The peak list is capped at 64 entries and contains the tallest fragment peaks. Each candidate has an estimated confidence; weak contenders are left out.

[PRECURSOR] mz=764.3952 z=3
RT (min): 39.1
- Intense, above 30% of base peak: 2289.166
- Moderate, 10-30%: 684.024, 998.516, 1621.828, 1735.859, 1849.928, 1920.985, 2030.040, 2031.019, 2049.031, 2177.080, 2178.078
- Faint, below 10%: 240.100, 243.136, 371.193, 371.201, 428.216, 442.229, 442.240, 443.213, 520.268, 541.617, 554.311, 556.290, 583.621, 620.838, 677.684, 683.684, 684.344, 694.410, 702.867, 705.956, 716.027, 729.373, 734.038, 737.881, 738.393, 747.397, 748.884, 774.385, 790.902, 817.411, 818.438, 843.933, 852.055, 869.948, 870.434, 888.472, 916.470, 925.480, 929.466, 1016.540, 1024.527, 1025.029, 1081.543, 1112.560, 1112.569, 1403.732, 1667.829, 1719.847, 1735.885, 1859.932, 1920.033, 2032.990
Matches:
1) IEQALN(-nh3)FAYKNPTANISASQK (weak, 45%)
2) IEQALNFAYKN(-nh3)PTANISASQK (very weak, 25%)
Ion assignments (best match): 243.136 is b2; 371.193 is b3; 442.229 is b4; 520.268 is y5; 620.838 is y12-H2O^2; 683.684 is y19^3; 684.024 is y19^3 iso1; 702.867 is y13-NH3^2; 737.881 is y14-H2O^2; 738.393 is y14-NH3^2; 747.397 is y7; 818.438 is y8; 870.434 is b8; 916.470 is y17-H2O^2; 925.480 is y17^2; 998.516 is y10-H2O; 1016.540 is y10; 1025.029 is y19^2; 1112.569 is y11-H2O; 1403.732 is y13-H2O; 1621.828 is y15-H2O; 1719.847 is y16-NH3; 1849.928 is y17; 1920.985 is y18; 2031.019 is y19-H2O; 2049.031 is y19; 2178.078 is y20

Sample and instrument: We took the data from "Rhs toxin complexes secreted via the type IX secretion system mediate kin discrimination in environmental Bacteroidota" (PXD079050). Taxon: Chryseobacterium nematophagum. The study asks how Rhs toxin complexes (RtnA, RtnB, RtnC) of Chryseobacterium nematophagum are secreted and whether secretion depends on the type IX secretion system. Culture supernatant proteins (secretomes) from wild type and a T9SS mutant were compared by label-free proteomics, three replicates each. Protein digestion was performed with trypsin. Instrument | timsTOF HT.